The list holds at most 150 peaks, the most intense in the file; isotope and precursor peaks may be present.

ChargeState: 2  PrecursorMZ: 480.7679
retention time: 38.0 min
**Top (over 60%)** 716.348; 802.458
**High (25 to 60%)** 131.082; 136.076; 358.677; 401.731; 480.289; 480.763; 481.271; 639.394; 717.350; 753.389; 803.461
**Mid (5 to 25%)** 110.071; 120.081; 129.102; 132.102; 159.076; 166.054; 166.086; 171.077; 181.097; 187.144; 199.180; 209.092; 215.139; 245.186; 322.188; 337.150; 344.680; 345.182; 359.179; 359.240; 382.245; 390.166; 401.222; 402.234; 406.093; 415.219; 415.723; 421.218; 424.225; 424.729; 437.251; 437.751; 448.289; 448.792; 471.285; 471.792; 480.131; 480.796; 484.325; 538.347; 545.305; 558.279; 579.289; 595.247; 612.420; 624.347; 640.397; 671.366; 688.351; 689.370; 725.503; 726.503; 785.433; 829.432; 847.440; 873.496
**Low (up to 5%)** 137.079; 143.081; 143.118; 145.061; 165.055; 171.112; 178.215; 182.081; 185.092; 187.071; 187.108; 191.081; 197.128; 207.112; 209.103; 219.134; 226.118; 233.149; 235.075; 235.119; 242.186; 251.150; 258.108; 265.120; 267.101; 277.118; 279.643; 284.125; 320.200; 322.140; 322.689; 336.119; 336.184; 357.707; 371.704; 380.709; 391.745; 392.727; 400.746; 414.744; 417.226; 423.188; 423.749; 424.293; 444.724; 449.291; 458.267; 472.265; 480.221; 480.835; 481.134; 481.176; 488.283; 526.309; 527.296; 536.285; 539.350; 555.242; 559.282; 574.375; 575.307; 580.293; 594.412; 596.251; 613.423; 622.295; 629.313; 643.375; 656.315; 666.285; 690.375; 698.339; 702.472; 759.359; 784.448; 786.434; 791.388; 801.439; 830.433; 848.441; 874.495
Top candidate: SAYTRHLI, 99%
PTMs: none
Formula: C43H69N13O12
Calculated monoisotopic mass: 959.5189 Da
Share of listed intensity explained: 52%
Backbone bonds with an ion: 7 of 7
Source protein: Basement membrane-specific heparan sulfate proteoglycan core protein (HSPG2, P98160)
Position in protein: 1337-1344
Precursor neutral mass: 959.521 Da
Labelled peaks: 110.071 Imm-H, 131.082 a2, 132.102 y1, 136.076 Imm-Y, 137.079 Imm-Y isotope, 159.076 b2, 245.186 y2, 251.150 internal-HL, 265.120 internal-YT, 320.200 y5^2, 322.140 b3, 358.677 b6^2, 359.179 b6^2 isotope, 382.245 y3, 392.727 y6-H2O^2, 401.731 y6^2, 402.234 y6^2 isotope, 415.219 b7^2, 415.723 b7^2 isotope, 421.218 internal-YTR, 423.188 b4, 437.251 y7^2, 437.751 y7^2 isotope, 538.347 y4, 539.350 y4 isotope, 558.279 internal-YTRH, 559.282 internal-YTRH isotope, 579.289 b5, 580.293 b5 isotope, 639.394 y5, 640.397 y5 isotope, 688.351 a6, 698.339 b6-H2O, 716.348 b6, 717.350 b6 isotope, 784.448 y6-H2O, 785.433 y6-NH3, 786.434 y6-NH3 isotope, 801.439 a7, 802.458 y6, 803.461 y6 isotope, 829.432 b7, 830.433 b7 isotope, 873.496 y7, 874.495 y7 isotope

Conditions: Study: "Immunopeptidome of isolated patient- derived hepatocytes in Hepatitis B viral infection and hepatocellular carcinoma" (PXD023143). The sample was sourced from Homo sapiens. Sample conditions: extract: HLA-I bound peptides (immunoprecipitation). The analysis was done without digesting the sample with a protease. The measurements used Orbitrap Fusion Lumos as the mass spectrometer and HCD for fragmentation.